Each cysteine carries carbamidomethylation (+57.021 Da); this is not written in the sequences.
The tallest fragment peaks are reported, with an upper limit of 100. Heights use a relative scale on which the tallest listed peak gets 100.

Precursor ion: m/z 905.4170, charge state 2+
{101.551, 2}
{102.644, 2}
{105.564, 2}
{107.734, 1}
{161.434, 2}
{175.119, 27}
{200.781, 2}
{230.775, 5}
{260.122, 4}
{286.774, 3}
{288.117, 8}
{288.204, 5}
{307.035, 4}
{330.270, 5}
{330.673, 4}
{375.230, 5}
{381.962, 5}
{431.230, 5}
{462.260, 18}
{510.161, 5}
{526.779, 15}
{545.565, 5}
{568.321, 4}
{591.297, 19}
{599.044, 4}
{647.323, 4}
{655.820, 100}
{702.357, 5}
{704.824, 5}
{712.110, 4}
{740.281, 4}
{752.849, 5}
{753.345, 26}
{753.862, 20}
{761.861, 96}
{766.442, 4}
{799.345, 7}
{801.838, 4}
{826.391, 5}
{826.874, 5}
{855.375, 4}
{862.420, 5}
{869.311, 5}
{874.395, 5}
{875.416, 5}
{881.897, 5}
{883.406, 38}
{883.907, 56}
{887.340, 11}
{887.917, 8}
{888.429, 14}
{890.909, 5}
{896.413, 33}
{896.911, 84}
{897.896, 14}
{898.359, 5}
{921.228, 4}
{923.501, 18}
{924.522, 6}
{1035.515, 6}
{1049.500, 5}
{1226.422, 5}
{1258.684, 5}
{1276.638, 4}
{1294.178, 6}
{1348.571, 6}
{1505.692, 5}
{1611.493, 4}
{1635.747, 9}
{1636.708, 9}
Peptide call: TGEPDEEEGTFRSSIR (prob. 99%)
Mods: none | Mass error: +1.0 ppm | Share of listed intensity explained: 60% | Observed mass: 1808.819 Da | Residues the ladder does not order: T1-G2, P4-D5, G9-R12
Fragment matches: 175.119 y1 | 260.122 a3 | 288.117 b3 | 288.204 y2 | 375.230 y3 | 462.260 y4 | 526.779 y9++ | 591.297 y10++ | 655.820 y11++ | 704.824 y12-NH3++ | 740.281 b7-H2O | 752.849 y13-H2O++ | 753.345 y13-NH3++ | 761.861 y13++ | 826.391 y14++ | 869.311 b8-H2O | 887.340 b8 | 896.413 prec-H2O++ | 896.911 prec-NH3++ | 923.501 y8 | 1035.515 y9-NH3 | 1348.571 b12 | 1505.692 y13-NH3

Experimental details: Experimental condition: run type: standard. Fragmentation | HCD. These are synthetic peptides, not a digest.